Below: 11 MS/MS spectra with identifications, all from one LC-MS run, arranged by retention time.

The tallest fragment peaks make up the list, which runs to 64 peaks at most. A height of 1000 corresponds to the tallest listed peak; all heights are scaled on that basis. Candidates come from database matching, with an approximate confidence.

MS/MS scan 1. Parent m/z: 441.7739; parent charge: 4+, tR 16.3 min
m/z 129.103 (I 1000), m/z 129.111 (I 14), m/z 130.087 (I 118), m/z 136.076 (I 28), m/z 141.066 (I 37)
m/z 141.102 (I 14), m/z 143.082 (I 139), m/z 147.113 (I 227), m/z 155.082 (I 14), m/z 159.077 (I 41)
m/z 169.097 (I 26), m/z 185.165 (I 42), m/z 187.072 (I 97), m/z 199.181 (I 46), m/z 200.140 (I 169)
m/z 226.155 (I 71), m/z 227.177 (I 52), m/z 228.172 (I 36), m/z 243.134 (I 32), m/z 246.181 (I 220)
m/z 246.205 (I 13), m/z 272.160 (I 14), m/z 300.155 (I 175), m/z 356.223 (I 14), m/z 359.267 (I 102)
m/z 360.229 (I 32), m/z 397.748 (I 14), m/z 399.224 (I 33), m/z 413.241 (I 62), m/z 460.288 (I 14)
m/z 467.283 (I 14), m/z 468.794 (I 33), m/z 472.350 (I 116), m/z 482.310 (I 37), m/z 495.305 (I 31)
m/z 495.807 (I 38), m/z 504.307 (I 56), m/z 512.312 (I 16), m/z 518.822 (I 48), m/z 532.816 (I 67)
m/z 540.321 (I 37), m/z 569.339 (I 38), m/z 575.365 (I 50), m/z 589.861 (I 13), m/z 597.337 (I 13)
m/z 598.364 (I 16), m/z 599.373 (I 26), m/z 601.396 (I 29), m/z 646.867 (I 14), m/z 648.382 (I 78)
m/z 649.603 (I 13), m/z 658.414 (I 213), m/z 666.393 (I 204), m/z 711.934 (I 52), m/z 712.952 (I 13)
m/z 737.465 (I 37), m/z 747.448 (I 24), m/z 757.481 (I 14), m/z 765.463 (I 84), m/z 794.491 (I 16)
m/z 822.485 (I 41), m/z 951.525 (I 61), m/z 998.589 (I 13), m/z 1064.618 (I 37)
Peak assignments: 147.113 -> y1, 246.181 -> y2, 359.267 -> y3, 472.350 -> y4, 601.396 -> y5, 658.414 -> y6, 757.481 -> y7, 998.589 -> y10, 599.373 -> y12^2+, 711.934 -> y14^2+, 143.082 -> b2, 504.307 -> b11^2+, 646.867 -> b14^2+, 129.103 -> y1-18, 130.087 -> y1-17, 228.172 -> y2-18, 495.305 -> b11-18^2+, 300.155 -> internal-GEL, 399.224 -> internal-VGEL, 413.241 -> internal-GELI, 482.310 -> internal-PKKAG, 495.807 -> b11-18^2+ 13C
Top hit: AAAKPKKAGPSVGELIVK
Confidence: 99%
Modified residues: none

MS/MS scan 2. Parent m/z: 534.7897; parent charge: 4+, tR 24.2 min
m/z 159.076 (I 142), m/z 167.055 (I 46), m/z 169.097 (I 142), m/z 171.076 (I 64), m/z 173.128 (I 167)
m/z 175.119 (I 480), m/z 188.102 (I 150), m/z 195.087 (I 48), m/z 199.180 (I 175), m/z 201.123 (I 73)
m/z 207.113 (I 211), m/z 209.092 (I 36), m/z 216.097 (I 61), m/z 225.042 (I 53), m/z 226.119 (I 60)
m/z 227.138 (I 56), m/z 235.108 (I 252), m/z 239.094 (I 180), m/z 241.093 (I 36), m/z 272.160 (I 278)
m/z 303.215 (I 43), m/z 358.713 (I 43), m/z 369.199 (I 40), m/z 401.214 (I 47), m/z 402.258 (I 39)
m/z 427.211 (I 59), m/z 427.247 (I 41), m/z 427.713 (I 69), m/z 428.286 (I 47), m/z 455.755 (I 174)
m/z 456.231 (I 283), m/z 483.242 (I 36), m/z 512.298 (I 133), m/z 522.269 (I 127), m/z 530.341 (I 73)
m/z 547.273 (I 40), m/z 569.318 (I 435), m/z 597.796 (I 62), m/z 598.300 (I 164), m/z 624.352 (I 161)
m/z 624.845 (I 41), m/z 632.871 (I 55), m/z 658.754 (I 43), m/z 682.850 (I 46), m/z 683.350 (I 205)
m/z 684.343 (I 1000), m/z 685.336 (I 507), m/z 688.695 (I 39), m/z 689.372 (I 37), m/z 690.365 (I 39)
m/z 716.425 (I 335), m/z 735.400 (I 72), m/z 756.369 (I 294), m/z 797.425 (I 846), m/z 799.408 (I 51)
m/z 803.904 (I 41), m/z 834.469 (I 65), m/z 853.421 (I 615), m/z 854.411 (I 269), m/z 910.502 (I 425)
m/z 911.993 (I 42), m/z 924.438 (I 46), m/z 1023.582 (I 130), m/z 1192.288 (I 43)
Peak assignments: 175.119 -> y1, 303.215 -> y2, 530.341 -> y4, 716.425 -> y5, 358.713 -> y5^2+, 427.247 -> y6^2+, 910.502 -> y7, 455.755 -> y7^2+, 1023.582 -> y8, 512.298 -> y8^2+, 632.871 -> y10^2+, 201.123 -> b2, 803.904 -> b14^2+, 624.352 -> y10-17^2+, 854.411 -> b8-18, 173.128 -> a2, 401.214 -> internal-SNKA
Top hit: LSNKANEDQLLGHWQVKR
Confidence: 99%
Modified residues: none

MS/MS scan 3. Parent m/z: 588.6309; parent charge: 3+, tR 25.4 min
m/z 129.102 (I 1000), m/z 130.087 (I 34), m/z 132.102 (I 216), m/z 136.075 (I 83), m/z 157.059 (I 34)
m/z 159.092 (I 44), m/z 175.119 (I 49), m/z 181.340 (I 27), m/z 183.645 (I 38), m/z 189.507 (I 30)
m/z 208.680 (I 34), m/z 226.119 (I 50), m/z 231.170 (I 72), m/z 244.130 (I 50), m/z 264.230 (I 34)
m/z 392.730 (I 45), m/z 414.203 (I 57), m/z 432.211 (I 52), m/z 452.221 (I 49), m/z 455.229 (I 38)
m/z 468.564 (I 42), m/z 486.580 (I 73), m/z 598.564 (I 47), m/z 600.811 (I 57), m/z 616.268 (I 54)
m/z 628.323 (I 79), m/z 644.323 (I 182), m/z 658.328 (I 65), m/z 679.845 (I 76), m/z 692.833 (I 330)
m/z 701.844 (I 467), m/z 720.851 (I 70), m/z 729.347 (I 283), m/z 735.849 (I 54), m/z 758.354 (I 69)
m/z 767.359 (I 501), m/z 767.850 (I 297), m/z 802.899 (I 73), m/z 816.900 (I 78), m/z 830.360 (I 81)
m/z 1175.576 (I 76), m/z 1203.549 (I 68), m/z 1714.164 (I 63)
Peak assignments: 132.102 -> y1, 231.170 -> y2, 432.211 -> b4, 658.328 -> b11^2+, 701.844 -> b12^2+, 767.359 -> b13^2+, 816.900 -> b14^2+, 414.203 -> b4-18, 692.833 -> b12-18^2+, 758.354 -> b13-18^2+
Top hit: SDKTKDC(cam)NRPISMVL
Confidence: 90%
Modified residues: carbamidomethylation on C7

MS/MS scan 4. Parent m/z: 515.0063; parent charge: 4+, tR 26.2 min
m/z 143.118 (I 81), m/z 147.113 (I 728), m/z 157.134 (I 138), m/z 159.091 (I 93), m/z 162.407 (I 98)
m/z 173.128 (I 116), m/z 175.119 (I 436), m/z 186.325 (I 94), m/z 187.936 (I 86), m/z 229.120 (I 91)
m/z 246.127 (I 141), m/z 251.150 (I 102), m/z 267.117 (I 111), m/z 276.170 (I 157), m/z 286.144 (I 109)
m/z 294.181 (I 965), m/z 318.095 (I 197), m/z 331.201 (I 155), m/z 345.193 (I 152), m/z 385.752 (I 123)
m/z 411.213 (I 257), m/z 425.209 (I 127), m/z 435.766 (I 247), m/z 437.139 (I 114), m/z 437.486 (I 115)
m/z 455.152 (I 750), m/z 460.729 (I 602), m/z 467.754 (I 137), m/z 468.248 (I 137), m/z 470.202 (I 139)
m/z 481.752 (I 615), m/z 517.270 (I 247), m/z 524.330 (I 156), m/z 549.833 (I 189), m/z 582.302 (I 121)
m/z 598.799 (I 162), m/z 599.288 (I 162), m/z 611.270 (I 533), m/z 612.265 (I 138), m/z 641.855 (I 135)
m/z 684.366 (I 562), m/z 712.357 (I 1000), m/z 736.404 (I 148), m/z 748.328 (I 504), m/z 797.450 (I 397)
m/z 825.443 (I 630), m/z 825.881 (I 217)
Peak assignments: 147.113 -> y1, 294.181 -> y2, 611.270 -> y5, 748.328 -> y6, 712.357 -> b6, 825.443 -> b7, 481.752 -> b8^2+, 517.270 -> b9^2+, 598.799 -> b10^2+, 276.170 -> y2-18, 246.127 -> a2, 684.366 -> a6, 797.450 -> a7, 251.150 -> internal-LH, 318.095 -> internal-SDD, 455.152 -> internal-HSDD
Top hit: LC(cam)ARPNLHAYLHSDDFK
Confidence: 99%
Modified residues: carbamidomethylation on C2

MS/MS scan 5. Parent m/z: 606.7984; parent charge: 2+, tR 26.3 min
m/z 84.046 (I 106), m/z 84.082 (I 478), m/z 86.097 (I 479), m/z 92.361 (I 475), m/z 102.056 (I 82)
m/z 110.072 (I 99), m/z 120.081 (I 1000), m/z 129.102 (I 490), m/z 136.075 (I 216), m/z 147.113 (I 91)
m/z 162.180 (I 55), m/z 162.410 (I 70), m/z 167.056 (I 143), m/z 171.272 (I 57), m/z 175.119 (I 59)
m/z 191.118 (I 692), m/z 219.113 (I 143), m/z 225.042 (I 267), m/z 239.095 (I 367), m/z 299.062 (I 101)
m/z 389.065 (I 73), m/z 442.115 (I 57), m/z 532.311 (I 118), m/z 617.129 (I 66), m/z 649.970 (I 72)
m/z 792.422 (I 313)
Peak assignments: 147.113 -> y1, 532.311 -> y5, 792.422 -> y7, 219.113 -> b2, 129.102 -> y1-18, 191.118 -> a2, 84.046 -> Q-17 immonium, 84.082 -> K-17 immonium, 120.081 -> F immonium, 136.075 -> Y immonium
Top hit: AFSDPYVQSAK
Confidence: 90%
Modified residues: none

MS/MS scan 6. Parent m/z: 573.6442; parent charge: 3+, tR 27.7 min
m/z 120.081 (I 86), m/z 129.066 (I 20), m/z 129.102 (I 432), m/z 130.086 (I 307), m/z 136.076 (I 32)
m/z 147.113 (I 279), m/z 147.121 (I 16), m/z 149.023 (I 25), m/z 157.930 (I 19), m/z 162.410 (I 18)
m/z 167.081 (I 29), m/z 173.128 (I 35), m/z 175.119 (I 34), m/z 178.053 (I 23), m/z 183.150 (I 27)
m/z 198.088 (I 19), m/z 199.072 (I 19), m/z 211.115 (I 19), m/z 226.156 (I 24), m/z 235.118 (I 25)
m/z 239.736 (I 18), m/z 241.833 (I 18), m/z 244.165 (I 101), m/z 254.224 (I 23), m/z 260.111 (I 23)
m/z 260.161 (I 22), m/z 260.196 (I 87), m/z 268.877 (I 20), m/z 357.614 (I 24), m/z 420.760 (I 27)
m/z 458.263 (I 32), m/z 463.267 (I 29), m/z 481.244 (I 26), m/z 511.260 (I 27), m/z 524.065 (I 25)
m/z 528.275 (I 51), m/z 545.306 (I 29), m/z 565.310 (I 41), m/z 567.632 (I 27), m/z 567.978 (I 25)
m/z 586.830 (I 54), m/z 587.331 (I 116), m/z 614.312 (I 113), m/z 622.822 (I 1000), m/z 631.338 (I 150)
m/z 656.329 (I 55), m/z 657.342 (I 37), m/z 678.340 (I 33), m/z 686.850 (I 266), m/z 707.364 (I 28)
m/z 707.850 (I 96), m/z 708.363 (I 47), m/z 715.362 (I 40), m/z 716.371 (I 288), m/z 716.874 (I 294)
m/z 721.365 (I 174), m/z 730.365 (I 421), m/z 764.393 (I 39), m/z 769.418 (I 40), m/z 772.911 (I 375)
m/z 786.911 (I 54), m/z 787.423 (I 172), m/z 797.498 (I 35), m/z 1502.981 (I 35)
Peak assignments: 147.113 -> y1, 260.196 -> y2, 528.275 -> b4, 656.329 -> b5, 769.418 -> b6, 463.267 -> b7^2+, 565.310 -> b9^2+, 622.822 -> b10^2+, 686.850 -> b11^2+, 730.365 -> b12^2+, 786.911 -> b13^2+, 129.102 -> y1-18, 130.086 -> y1-17, 458.263 -> y4-17, 716.371 -> y12-18^2+, 772.911 -> y13-18^2+, 614.312 -> b10-17^2+, 678.340 -> b11-17^2+, 721.365 -> b12-18^2+, 567.632 -> prec-18^3+, 120.081 -> F immonium, 716.874 -> y12-18^2+ 13C
Top hit: RLEEQLRGFDQSLK
Confidence: 99%
Modified residues: none

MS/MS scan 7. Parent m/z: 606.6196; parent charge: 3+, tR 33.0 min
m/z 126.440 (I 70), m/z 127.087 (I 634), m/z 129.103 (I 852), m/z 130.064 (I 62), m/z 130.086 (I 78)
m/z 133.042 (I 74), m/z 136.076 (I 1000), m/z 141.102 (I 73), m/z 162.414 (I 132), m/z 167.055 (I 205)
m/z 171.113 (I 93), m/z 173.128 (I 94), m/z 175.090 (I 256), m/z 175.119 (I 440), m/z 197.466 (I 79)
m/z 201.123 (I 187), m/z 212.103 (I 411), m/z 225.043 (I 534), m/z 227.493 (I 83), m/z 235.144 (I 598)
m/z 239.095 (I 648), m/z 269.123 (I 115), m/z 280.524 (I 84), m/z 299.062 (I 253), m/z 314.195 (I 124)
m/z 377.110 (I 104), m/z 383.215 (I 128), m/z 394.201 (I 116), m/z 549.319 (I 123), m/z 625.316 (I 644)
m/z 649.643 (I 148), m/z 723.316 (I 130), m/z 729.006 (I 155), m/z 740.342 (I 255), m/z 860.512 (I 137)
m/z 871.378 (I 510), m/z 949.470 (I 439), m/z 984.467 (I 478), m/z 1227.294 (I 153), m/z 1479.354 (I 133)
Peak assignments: 175.119 -> y1, 383.215 -> y3, 625.316 -> y6, 740.342 -> y7, 871.378 -> y8, 984.467 -> y9, 723.316 -> y7-17, 175.090 -> a2, 269.123 -> internal-GPN, 136.076 -> Y immonium
Top hit: AMGPNYSIIMDNGAAHR
Confidence: 90%
Modified residues: none

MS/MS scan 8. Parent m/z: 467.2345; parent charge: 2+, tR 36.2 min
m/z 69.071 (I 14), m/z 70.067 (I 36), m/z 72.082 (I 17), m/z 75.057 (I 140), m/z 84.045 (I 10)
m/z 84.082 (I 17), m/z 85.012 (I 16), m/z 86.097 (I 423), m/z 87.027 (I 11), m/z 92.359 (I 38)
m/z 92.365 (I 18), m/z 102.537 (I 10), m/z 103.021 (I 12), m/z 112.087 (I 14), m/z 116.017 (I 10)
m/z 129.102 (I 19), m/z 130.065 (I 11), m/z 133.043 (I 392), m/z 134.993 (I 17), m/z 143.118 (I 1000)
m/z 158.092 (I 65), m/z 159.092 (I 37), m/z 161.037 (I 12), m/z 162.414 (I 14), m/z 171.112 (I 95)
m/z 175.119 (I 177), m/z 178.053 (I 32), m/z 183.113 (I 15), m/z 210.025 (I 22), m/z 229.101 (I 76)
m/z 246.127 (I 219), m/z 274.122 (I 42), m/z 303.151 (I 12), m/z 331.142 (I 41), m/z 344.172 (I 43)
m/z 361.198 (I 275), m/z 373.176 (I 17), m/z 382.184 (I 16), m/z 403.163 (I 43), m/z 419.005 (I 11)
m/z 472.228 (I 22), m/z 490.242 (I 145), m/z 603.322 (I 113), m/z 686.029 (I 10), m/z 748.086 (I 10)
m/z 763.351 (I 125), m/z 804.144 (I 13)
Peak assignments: 175.119 -> y1, 361.198 -> y2, 490.242 -> y3, 603.322 -> y4, 763.351 -> y5, 382.184 -> y5^2+, 171.112 -> b2, 331.142 -> b3, 158.092 -> y1-17, 344.172 -> y2-17, 472.228 -> y3-18, 373.176 -> y5-18^2+, 143.118 -> a2, 303.151 -> a3, 246.127 -> internal-IC(cam)-28, 274.122 -> internal-IC(cam), 403.163 -> internal-C(cam)IE, 84.045 -> E-18 immonium, 86.097 -> L/I immonium, 112.087 -> R-17 immonium, 133.043 -> C(cam) immonium, 159.092 -> W immonium
Top hit: GIC(cam)IEWR
Confidence: 98%
Modified residues: carbamidomethylation on C3

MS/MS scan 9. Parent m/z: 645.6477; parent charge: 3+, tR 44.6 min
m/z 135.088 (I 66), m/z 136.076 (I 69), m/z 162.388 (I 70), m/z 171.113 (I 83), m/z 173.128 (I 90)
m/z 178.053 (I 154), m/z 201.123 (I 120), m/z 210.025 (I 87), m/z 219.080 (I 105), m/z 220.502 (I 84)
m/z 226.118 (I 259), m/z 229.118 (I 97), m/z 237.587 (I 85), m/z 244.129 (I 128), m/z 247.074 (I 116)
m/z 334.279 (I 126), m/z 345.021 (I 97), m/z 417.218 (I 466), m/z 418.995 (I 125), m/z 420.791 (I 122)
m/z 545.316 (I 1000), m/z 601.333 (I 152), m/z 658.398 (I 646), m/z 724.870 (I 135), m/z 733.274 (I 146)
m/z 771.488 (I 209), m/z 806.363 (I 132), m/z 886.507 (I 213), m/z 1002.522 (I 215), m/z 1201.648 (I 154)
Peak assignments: 417.218 -> y3, 545.316 -> y4, 658.398 -> y5, 771.488 -> y6, 886.507 -> y7, 1201.648 -> y10, 601.333 -> y10^2+, 173.128 -> internal-SL-28, 201.123 -> internal-SL, 219.080 -> internal-MS, 229.118 -> internal-LD, 244.129 -> internal-DK, 247.074 -> internal-MD
Top hit: (ac)-ADKMDMSLDDIIKQNR
Confidence: 90%
Modified residues: acetylation on the N-terminus

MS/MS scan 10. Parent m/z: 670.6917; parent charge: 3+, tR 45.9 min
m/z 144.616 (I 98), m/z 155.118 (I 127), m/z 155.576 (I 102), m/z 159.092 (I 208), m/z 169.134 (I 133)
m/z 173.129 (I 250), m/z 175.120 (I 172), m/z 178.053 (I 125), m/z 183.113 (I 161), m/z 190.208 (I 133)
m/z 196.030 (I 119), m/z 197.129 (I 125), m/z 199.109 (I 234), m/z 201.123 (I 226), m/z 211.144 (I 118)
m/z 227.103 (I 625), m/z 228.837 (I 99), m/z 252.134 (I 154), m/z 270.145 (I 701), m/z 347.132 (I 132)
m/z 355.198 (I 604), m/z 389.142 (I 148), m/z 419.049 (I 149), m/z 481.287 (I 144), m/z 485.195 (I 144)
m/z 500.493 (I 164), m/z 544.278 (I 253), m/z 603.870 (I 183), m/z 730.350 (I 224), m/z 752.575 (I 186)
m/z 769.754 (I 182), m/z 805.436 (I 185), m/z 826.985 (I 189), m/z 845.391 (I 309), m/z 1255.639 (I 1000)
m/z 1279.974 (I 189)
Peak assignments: 544.278 -> y4, 730.350 -> y5, 845.391 -> y6, 1255.639 -> y10, 201.123 -> b2, 183.113 -> b2-18, 270.145 -> b3-18, 173.129 -> a2, 169.134 -> internal-PV-28, 197.129 -> internal-PV, 199.109 -> internal-PE-28, 211.144 -> internal-LP, 227.103 -> internal-PE, 355.198 -> internal-PEK, 159.092 -> W immonium
Top hit: LSSLPEKPVTIDWSFYK
Confidence: 90%
Modified residues: none

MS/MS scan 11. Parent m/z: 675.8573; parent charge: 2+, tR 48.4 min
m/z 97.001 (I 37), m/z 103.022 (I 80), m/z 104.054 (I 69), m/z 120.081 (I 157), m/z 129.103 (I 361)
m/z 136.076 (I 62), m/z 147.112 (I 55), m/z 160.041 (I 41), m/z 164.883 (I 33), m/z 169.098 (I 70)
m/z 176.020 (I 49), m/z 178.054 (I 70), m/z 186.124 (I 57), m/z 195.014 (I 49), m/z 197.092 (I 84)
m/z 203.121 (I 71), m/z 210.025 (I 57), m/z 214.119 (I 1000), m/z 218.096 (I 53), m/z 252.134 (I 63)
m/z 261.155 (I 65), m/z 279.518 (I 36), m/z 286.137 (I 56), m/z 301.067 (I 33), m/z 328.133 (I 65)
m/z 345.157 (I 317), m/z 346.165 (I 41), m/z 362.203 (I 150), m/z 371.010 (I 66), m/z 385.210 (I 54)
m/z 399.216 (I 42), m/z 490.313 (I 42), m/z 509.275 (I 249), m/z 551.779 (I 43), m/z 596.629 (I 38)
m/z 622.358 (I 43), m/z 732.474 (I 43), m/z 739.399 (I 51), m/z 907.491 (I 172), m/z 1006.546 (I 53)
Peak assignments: 147.112 -> y1, 261.155 -> y2, 362.203 -> y3, 509.275 -> y4, 622.358 -> y5, 907.491 -> y8, 1006.546 -> y9, 214.119 -> b2, 345.157 -> b3, 129.103 -> y1-18, 197.092 -> b2-17, 328.133 -> b3-17, 186.124 -> a2, 286.137 -> internal-GID, 385.210 -> internal-VGID, 104.054 -> M immonium, 120.081 -> F immonium
Top hit: VNMVGIDIFTNK
Confidence: 99%
Modified residues: none

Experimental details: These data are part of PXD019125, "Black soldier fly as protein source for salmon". The sample originates from Salmo salar. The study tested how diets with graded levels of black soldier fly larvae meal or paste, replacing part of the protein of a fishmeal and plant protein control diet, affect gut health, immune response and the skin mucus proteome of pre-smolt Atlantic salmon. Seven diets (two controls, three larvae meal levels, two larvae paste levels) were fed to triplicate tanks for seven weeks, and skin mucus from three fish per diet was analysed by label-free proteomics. Skin mucus soluble protein (20 µg in PBS, pH 8 with ammonium bicarbonate) digested with trypsin overnight; nanoLC (Ultimate 3000) coupled to Q Exactive LC-MS/MS; MaxQuant label-free (MaxLFQ) quantification against salmon proteome. Recorded for this sample: material: skin mucus; time: 7 weeks of feeding. Proteolytic enzyme: trypsin. The instrument was Q Exactive, and the fragmentation method was HCD.